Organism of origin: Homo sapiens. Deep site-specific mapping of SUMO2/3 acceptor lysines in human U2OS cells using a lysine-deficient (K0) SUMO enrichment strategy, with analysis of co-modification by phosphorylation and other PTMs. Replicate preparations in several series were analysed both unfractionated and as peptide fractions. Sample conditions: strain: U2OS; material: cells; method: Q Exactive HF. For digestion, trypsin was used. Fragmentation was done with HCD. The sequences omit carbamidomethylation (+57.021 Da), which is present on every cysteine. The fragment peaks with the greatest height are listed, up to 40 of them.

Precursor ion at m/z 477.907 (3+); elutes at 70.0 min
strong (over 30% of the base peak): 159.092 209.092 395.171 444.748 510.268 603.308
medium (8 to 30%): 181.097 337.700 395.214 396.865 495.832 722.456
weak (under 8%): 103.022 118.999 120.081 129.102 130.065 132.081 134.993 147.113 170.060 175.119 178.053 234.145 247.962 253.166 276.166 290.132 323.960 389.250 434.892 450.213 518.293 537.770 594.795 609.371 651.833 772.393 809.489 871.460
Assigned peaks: y1 = 175.12, y2 = 276.17, y3 = 389.25, y4 = 518.29, y5^2 = 337.70, y6^2 = 395.21, y7^2 = 444.75, y8^2 = 510.27, y9^2 = 603.31, y10^2 = 651.83, y10^3 = 434.89, y6-NH3 = 772.39, y7-NH3 = 871.46, y9-NH3^2 = 594.80, b2-H2O = 209.09, b3-H2O = 395.17, immonium W = 159.09
Peptide call: EPWMVDRELTR (very high)
Modifications: none | Bond coverage: 10 of 10 | Neutral mass: 1430.699 Da